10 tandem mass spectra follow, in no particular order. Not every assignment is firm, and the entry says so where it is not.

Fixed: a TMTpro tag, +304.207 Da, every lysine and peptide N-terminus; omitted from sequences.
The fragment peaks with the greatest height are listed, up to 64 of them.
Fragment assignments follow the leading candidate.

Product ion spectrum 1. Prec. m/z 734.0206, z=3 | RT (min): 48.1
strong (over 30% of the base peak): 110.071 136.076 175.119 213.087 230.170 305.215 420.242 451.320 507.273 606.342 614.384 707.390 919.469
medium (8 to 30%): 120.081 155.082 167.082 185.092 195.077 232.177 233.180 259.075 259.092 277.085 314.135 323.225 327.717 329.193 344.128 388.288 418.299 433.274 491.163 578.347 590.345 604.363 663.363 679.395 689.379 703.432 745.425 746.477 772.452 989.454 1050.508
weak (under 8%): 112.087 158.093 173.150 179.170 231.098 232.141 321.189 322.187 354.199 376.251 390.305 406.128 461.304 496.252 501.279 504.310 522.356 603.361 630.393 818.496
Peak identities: 451.320 (y1), 614.384 (y2), 745.425 (y3), 420.242 (b1), 507.273 (b2), 606.342 (b3), 707.390 (b4), 919.469 (b6), 1050.508 (b7), 689.379 (b4-H2O), 578.347 (a3), 679.395 (a4), 185.092 (PD-CO internal), 213.087 (PD internal), 231.098 (EE-CO internal), 259.075 (M[Oxidation]E-H2O internal), 259.092 (EE internal), 277.085 (M[Oxidation]E internal), 314.135 (TPD internal), 344.128 (PDM internal), 406.128 (M[Oxidation]EE internal), 491.163 (PDMM[Oxidation] internal), 136.076 (immonium Y), 305.215 (intact tag)
Possible identities: {"N[Deamidated]SVTPDMM[Oxidation]EEMYK": "very likely, 95%"}
Elemental formula: C81[13C]14H152N16[15N]4O32S3; Error: +0.2 ppm; Intensity explained: 61%; Protein match: Large ribosomal subunit protein uL18 (RPL5, P46777); Precursor neutral mass: 2199.040 Da

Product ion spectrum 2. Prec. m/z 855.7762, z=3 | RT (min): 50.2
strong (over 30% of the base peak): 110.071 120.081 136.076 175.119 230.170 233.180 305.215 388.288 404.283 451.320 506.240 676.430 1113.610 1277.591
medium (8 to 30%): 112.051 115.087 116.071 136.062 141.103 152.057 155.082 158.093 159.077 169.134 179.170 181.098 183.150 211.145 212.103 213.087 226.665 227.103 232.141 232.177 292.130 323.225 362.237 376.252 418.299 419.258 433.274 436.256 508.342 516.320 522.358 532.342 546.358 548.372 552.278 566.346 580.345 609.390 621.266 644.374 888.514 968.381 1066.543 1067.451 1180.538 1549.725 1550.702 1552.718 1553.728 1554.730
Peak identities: 175.119 (y1), 506.240 (y4), 621.266 (y5), 968.381 (y8), 1067.451 (y9), 1180.538 (y10), 1277.591 (y11), 580.345 (b5 2+), 644.374 (b6 2+), 158.093 (y1-NH3), 1550.702 (y13-H2O), 136.076 (immonium Y), 305.215 (intact tag)
Possible identities: {"KAMGYQPLVTMDDAMER at M+1": "near certain, 98%"}
Elemental formula: C98[13C]14H184N24[15N]4O33S3; Intensity explained: 29%; Protein match: Sterol-4-alpha-carboxylate 3-dehydrogenase, decarboxylating (NSDHL, Q15738); Precursor neutral mass: 2564.307 Da (M+1 peak)

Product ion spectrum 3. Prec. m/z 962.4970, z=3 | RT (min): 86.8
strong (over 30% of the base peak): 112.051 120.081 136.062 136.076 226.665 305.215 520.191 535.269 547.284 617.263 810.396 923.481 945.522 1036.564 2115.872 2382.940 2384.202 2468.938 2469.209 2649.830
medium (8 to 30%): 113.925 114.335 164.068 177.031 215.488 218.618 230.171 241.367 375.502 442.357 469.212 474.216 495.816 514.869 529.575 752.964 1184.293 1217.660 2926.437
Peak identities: 547.284 (y5), 535.269 (b2), 810.396 (b4), 923.481 (b5), 1036.564 (b6), 120.081 (immonium F), 136.076 (immonium Y), 305.215 (intact tag)
Possible identities: {"N[Deamidated]DFQLIGIQDGYLSLLQDSGEVR": "toss-up, 60%"}
Precursor neutral mass: 2884.469 Da

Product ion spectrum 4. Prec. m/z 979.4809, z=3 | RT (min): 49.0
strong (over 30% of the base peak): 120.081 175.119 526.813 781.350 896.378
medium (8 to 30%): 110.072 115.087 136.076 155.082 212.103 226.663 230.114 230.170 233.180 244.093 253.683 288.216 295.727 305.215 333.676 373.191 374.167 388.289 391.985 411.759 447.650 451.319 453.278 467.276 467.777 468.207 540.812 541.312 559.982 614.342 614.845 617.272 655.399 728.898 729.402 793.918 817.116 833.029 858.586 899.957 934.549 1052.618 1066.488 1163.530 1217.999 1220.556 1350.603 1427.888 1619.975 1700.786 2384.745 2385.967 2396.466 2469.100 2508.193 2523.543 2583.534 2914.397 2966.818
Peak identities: 175.119 (y1), 781.350 (y7), 896.378 (y8), 1066.488 (y10), 1163.530 (y11), 1220.556 (y12), 467.276 (b6 2+), 540.812 (b7 2+), 614.342 (b8 2+), 728.898 (b10 2+), 374.167 (y3-NH3), 212.103 (GPG internal), 120.081 (immonium F), 305.215 (intact tag), 467.777 (b6 2+ 13C), 541.312 (b7 2+ 13C), 614.845 (b8 2+ 13C), 729.402 (b10 2+ 13C)
Possible identities: {"RSVASQFFTQEEGPGIDGMTTSER at M+2": "very likely, 85%"}
Elemental formula: C118[13C]7H197N33[15N]2O44S; Intensity explained: 45%; Protein match: Symplekin (SYMPK, Q92797); Precursor neutral mass: 2935.421 Da (M+2 peak)

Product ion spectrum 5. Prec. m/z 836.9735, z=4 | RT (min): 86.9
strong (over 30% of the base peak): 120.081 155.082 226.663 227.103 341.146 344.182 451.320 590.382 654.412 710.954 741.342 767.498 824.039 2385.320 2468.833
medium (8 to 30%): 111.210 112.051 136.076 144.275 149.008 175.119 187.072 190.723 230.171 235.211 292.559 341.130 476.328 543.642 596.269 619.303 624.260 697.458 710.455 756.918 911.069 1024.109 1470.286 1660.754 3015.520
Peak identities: 344.182 (y3), 741.342 (y8), 476.328 (b3 2+), 590.382 (b5 2+), 654.412 (b6 2+), 710.954 (b7 2+), 767.498 (b8 2+), 824.039 (b9 2+), 1024.109 (b13 2+), 341.146 (PGGE internal)
Possible identities: {"ITKLDQILLN[Deamidated]GNNITMLVPGGEGPEV": "toss-up, 60%", "ITKLDQILLNGNN[Deamidated]ITMLVPGGEGPEV": "long shot, 10%", "ITKLDQILLNGN[Deamidated]NITMLVPGGEGPEV": "long shot, 10%", "ITKLDQILLNGNNITMLVPGGEGPEV at M+1": "long shot, 5%"}
Deamidation and a 13C precursor both add about 1 Da.
Protein match: U6 snRNA-associated Sm-like protein LSm5 (LSM5, Q9Y4Y9); Precursor neutral mass: 3343.865 Da

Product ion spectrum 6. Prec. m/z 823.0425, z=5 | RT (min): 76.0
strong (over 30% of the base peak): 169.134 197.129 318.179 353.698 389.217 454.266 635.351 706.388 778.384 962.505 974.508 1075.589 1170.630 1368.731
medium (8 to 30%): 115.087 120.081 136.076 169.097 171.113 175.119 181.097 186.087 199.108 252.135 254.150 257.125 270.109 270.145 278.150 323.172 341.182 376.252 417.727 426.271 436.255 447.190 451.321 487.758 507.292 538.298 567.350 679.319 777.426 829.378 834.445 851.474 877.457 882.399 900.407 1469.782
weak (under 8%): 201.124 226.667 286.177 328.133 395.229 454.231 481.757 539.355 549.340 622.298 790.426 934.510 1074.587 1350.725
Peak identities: 175.119 (y1), 622.298 (y5), 679.319 (y6), 778.384 (y7), 877.457 (y8), 974.508 (y9), 487.758 (y9 2+), 1170.630 (y11), 1368.731 (y13), 1469.782 (y14), 376.252 (b1), 507.292 (b2), 635.351 (b3), 706.388 (b4), 777.426 (b5), 834.445 (b6), 962.505 (b7), 1075.589 (b8), 1350.725 (y13-H2O), 934.510 (a7), 169.097 (PA internal), 169.134 (PV-CO internal), 171.113 (GL internal), 181.097 (PT-H2O internal), 186.087 (GQ internal), 197.129 (PV internal), 199.108 (PT internal), 201.124 (VT internal), 252.135 (PAT-H2O internal), 257.125 (AGQ internal), 270.109 (PDG internal), 270.145 (PAT internal), 286.177 (TAL internal), 341.182 (PATA internal), 395.229 (PTPV internal), 447.190 (PTM[Oxidation]T internal), 454.231 (PDGLA internal), 454.266 (PATAL internal), 549.340 (PVPVVG internal), 567.350 (PATALL internal)
Possible identities: {"AMQAAGQIPATALLPTM[Oxidation]TPDGLAVTPTPVPVVGSQMTR at M+2": "very likely, 90%"}
Elemental formula: C173[13C]7H303N45[15N]2O55S3; Intensity explained: 72%; Protein match: Splicing factor U2AF 65 kDa subunit (U2AF2, P26368); Precursor neutral mass: 4110.176 Da (M+2 peak)

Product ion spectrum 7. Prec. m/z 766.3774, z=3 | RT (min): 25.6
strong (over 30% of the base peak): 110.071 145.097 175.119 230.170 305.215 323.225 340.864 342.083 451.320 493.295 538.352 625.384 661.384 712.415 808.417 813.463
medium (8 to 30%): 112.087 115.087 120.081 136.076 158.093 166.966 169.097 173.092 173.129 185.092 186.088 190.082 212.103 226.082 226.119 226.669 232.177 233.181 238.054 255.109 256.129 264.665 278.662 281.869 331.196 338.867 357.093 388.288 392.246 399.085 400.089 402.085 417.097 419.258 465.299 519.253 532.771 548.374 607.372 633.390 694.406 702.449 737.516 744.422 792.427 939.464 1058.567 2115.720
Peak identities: 451.320 (y1), 538.352 (y2), 625.384 (y3), 712.415 (y4), 813.463 (y5), 1058.567 (y8), 392.246 (b1), 493.295 (b2), 661.384 (b4), 808.417 (b5), 939.464 (b6), 607.372 (y3-H2O), 694.406 (y4-H2O), 744.422 (b5-CH4SO), 465.299 (a2), 633.390 (a4), 305.215 (intact tag)
Possible identities: {"STPAM[Oxidation]MN[Deamidated]GQGSTTSSSK": "likely, 80%", "STPAM[Oxidation]MNGQ[Deamidated]GSTTSSSK": "long shot, 5%"}
Protein match: Zinc finger protein AEBP2 (AEBP2, Q6ZN18); Precursor neutral mass: 2296.110 Da

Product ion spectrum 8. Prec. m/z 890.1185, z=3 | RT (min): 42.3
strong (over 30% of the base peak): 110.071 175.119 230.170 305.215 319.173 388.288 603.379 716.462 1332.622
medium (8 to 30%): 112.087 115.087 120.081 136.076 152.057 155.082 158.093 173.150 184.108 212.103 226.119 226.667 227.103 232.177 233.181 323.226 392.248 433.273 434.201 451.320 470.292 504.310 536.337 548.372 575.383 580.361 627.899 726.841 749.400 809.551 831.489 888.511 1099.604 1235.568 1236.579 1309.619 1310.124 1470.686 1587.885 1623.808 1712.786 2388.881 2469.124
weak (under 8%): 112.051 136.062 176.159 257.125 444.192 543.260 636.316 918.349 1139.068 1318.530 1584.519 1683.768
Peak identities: 175.119 (y1), 319.173 (y3), 434.201 (y4), 1235.568 (y12), 1332.622 (y13), 433.273 (b1), 504.310 (b2), 603.379 (b3), 716.462 (b4), 831.489 (b5), 888.511 (b6), 1099.604 (b8), 158.093 (y1-NH3), 575.383 (a3), 155.082 (GP internal), 184.108 (PN-CO internal), 212.103 (PN internal), 226.119 (PGA internal), 444.192 (PGASM internal), 543.260 (PGASMV internal), 110.071 (immonium H), 112.087 (immonium R-NH3), 305.215 (intact tag), 1236.579 (y12 13C)
Possible identities: {"QAVIN[Deamidated]GPNVHPGASMVINEDGSR at M+1": "very likely, 90%"}
Elemental formula: C106[13C]7H184N32[15N]2O38S; Intensity explained: 54%; Protein match: DNA-directed RNA polymerase I subunit RPA1 (POLR1A, O95602); Precursor neutral mass: 2667.334 Da (M+1 peak)

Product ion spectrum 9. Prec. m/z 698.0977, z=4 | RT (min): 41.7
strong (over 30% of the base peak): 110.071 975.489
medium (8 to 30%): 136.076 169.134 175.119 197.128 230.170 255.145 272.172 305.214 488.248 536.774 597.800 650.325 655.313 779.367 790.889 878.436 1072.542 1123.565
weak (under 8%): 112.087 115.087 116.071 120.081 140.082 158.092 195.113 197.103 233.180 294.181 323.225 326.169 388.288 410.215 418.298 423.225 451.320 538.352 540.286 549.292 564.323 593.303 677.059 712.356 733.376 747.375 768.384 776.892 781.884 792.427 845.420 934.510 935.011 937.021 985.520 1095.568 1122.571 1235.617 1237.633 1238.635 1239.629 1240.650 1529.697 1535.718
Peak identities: 175.119 (y1), 272.172 (y2), 593.303 (y5), 650.325 (y6), 779.367 (y7), 878.436 (y8), 975.489 (y9), 488.248 (y9 2+), 1072.542 (y10), 536.774 (y10 2+), 418.298 (b1), 792.427 (b4), 540.286 (b6 2+), 597.800 (b7 2+), 655.313 (b8 2+), 747.375 (b10 2+), 790.889 (b11 2+), 158.092 (y1-NH3), 255.145 (y2-NH3), 781.884 (b11-H2O 2+), 169.134 (PV-CO internal), 195.113 (PP internal), 197.128 (PV internal), 294.181 (PPV internal), 326.169 (PVE internal), 423.225 (PPVE internal), 110.071 (immonium H), 112.087 (immonium R-NH3), 136.076 (immonium Y), 305.214 (intact tag)
Possible identities: {"LMENMRN[Deamidated]DIASHPPVEGSYAPR": "near certain, 98%"}
Elemental formula: C113[13C]7H190N32[15N]2O38S2; Error: +0.7 ppm; Intensity explained: 73%; Protein match: Staphylococcal nuclease domain-containing protein 1 (SND1, Q7KZF4); Precursor neutral mass: 2788.362 Da

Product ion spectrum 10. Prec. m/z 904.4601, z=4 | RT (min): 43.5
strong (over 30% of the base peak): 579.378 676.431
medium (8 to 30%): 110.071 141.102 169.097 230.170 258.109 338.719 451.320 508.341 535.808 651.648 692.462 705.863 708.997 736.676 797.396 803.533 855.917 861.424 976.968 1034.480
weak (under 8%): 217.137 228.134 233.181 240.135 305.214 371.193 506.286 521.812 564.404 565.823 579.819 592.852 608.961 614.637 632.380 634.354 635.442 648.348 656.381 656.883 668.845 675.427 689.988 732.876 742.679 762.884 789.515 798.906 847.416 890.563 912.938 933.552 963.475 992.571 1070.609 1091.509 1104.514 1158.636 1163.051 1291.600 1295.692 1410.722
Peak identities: 451.320 (y1), 508.341 (y2), 579.378 (y3), 676.431 (y4), 338.719 (y4 2+), 789.515 (y5), 632.380 (b4), 506.286 (b8 2+), 1158.636 (b9), 579.819 (b9 2+), 1295.692 (b10), 648.348 (b10 2+), 1410.722 (b11), 705.863 (b11 2+), 762.884 (b12 2+), 855.917 (b14 2+), 912.938 (b16 2+), 608.961 (b16 3+), 976.968 (b17 2+), 651.648 (b17 3+), 1104.514 (b20-NH3 2+), 141.102 (PA-CO internal), 169.097 (PA internal), 228.134 (VQ internal), 258.109 (QE internal), 371.193 (QEI internal), 110.071 (immonium H), 305.214 (intact tag)
Possible identities: {"GRGGPPGQFHDNAN[Deamidated]GGQNGTVQEIMIPAGK at M+1": "very likely, 90%"}
Elemental formula: C142[13C]14H247N43[15N]4O49S; Intensity explained: 62%; Protein match: Far upstream element-binding protein 2 (KHSRP, Q92945); Precursor neutral mass: 3613.811 Da (M+1 peak)

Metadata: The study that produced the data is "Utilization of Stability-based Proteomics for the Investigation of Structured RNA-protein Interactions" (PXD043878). The analysed material came from Homo sapiens. Peptides were generated by digestion with trypsin. Recorded with HCD fragmentation (instrument: Orbitrap Exploris 480).